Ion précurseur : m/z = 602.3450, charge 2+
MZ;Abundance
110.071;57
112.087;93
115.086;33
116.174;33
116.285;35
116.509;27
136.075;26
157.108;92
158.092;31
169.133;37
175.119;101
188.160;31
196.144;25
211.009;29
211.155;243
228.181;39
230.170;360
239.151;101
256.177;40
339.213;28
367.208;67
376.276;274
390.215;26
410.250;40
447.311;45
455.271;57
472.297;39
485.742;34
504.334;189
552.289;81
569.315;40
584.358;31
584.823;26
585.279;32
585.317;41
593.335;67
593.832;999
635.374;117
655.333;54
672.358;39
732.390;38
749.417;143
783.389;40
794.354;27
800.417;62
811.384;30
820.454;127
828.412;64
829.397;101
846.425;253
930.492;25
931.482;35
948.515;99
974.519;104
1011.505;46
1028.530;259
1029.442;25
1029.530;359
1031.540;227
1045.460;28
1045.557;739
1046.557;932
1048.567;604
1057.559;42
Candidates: {"RVQANMGAK[TMT6plex]": 0.99}
PTMs: a TMT 6/10/11-plex tag on K9
Formula: C47[13C]4H91N16[15N]O14S
Calculated monoisotopic mass: 1202.6757 Da
Mass error: -0.2 ppm
Explained intensity: 39%
Backbone bonds with an ion: 7 of 8
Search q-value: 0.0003
Source protein: Methylmalonate-semialdehyde/malonate-semialdehyde dehydrogenase [acylating], mitochondrial (Aldh6a1, Q9EQ20)
Location: 279-287
Organism: Mus musculus
Precursor neutral mass: 1202.675 Da
Ions assigned:
mz,ion
112.087,immonium R-NH3
228.181,a2
230.170,whole tag
239.151,b2-NH3
256.177,b2
367.208,b3-NH3
376.276,y1
447.311,y2
455.271,b4
504.334,y3
552.289,b5-NH3
569.315,b5
593.335,precursor-H2O++
593.832,precursor-NH3++
635.374,y4
732.390,y5-NH3
749.417,y5
800.417,a8
811.384,b8-NH3
820.454,y6
828.412,b8
931.482,y7-NH3
948.515,y7

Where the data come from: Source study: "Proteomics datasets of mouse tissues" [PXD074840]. This one is from Mus musculus. Tissue-resolved proteome and N-glycoproteome atlas of adult male and female C57BL/6N mice across many tissues. Each tissue was analysed as a TMT 11-plex set of five males and five females plus a pooled reference. The sample: strain: C57BL/6N; sex: male and female mixed in TMT set. Proteins were proteolysed with trypsin. Mass spectrometer: Orbitrap Exploris 240. Fragmentation method: HCD.